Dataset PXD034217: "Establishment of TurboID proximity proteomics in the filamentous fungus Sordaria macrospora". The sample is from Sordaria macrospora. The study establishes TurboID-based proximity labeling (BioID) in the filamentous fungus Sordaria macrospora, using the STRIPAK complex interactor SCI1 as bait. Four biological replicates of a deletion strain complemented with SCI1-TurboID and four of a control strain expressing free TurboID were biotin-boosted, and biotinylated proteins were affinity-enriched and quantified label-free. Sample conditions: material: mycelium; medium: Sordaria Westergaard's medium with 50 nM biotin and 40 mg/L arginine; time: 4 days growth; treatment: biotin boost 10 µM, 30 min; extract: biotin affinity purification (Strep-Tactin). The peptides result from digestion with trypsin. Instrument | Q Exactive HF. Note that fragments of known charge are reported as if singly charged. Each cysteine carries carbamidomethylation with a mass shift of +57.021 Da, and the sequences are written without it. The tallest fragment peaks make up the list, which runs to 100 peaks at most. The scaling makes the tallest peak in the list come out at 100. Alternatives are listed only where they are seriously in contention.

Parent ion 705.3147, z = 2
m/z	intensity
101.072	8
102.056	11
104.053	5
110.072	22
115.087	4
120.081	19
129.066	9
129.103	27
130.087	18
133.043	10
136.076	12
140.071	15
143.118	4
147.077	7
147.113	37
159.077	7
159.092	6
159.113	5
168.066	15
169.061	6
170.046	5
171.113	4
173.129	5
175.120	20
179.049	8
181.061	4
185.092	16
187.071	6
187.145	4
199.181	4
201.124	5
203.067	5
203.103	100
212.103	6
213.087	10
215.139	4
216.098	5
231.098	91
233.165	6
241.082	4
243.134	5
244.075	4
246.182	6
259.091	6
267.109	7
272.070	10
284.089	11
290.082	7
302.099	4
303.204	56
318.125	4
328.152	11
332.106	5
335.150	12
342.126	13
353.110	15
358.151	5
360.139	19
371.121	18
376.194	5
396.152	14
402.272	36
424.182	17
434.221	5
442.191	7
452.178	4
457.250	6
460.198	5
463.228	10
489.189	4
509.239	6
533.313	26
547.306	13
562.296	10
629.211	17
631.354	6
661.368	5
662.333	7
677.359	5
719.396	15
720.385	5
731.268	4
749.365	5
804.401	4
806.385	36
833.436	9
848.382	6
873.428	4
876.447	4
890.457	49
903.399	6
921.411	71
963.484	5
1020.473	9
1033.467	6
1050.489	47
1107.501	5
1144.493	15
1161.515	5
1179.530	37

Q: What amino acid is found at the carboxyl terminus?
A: The residue is lysine (K).

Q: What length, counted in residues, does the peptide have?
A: Number of residues: 12.

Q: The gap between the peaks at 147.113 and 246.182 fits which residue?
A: The two peaks differ by 99.069; this matches valine (V), residue mass 99.068.

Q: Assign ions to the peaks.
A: 102.056 imm E | 104.053 imm M | 129.103 y1-H2O | 130.087 y1-NH3 | 133.043 imm C(cam) | 147.113 y1 | 159.092 imm W | 203.103 a2 | 213.087 b2-H2O | 231.098 b2 | 241.082 internal EE-H2O | 246.182 y2 | 259.091 internal EE | 272.070 internal EC-H2O | 290.082 internal EC | 303.204 y3 | 332.106 internal CGN | 358.151 internal GNW | 360.139 b3 | 402.272 y4 | 489.189 internal GNWM | 533.313 y5 | 719.396 y6 | 833.436 y7 | 873.428 y8-NH3 | 890.457 y8 | 1033.467 y9-NH3 | 1050.489 y9 | 1161.515 y10-H2O | 1179.530 y10

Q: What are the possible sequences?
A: {"TEECGNWMVGVK": "firm"}